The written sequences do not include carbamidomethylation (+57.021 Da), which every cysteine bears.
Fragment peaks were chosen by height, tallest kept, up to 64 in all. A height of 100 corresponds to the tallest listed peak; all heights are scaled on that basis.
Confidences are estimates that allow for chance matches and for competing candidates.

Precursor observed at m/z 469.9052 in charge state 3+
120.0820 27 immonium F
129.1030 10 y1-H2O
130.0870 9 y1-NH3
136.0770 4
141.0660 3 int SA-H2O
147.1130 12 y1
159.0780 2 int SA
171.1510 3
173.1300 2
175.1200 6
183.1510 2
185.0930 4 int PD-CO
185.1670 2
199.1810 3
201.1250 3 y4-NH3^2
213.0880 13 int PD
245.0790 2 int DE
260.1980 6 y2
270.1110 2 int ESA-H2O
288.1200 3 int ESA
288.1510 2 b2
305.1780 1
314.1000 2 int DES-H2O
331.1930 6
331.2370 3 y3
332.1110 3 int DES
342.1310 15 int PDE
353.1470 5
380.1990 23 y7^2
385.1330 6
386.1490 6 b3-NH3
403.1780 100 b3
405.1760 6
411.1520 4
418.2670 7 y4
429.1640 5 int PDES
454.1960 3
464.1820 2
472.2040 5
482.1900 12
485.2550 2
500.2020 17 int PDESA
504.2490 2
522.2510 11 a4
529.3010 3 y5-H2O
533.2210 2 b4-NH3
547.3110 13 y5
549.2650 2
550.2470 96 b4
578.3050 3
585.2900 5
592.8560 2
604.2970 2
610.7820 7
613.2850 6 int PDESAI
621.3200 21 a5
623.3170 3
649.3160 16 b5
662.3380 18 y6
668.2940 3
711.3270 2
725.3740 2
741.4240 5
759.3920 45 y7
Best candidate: RMDFVPDESAIK, almost certain, 99%
Mods: none; Theoretical neutral mass: 1406.6864 Da; Bonds covered: 10 of 11; Observed mass: 1406.694 Da

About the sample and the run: The sample under study is from Arabidopsis thaliana. Soluble protein extracts from 6-day-old seedlings grown on plates with or without the plastid translation inhibitor lincomycin were analysed by DDA proteomics to find chloroplast transit peptide fragments. Wild type and gun1 mutants were compared; the runs here are wild type (Col-0) only. The sample: strain: Col-0; genotype: wild type; material: seedlings (cotyledons); treatment: none (no lincomycin); time: 6 days after sowing; extract: soluble protein fraction. For digestion, trypsin was used. The peptides were measured on Q Exactive.